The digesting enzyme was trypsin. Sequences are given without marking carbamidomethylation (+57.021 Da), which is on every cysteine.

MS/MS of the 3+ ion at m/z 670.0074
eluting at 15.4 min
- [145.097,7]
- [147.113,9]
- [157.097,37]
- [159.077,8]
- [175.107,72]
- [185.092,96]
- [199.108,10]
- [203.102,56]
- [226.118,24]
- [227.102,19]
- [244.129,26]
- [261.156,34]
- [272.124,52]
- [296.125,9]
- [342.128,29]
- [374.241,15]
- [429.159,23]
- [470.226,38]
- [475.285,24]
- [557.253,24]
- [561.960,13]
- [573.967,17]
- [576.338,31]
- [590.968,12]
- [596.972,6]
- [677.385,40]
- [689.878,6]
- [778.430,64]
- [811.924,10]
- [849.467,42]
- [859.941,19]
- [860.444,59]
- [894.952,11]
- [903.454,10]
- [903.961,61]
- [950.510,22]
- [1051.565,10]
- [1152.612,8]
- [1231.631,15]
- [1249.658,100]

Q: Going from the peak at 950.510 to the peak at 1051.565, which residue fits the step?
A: Observed difference: 101.055. Matching residue: threonine (T). Residue mass: 101.048.

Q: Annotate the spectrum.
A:
* 147.113 = y1
* 261.156 = y2
* 374.241 = y3
* 475.285 = y4
* 576.338 = y5
* 677.385 = y6
* 778.430 = y7
* 849.467 = y8
* 950.510 = y9
* 1051.565 = y10
* 1152.612 = y11
* 1249.658 = y12
* 859.941 = y16++
* 903.454 = y17++
* 203.102 = b2
* 244.129 = y2-NH3
* 894.952 = y17-NH3++
* 185.092 = b2-H2O
* 272.124 = b3-H2O
* 470.226 = b9-H2O++
* 175.107 = a2
* 199.108 = int(PT)
* 227.102 = int(PE)
* 342.128 = int(PED)
* 429.159 = int(SPED)

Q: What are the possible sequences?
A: TTSPEDKPTTTATTTTLNK
Conf.: near certain
Next best: none close

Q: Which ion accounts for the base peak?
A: m/z 1249.658 is identified as y12, representing the last 12 residues (PTTTATTTTLNK), charge 1+.

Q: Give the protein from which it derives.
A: Glycine amidinotransferase, mitochondrial (SMACR_06919, A0A8S8ZS72), residues 18 to 36.

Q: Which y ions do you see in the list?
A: y1, y2, y3, y4, y5, y6, y7, y8, y9, y10, y11, y12, y16 and y17.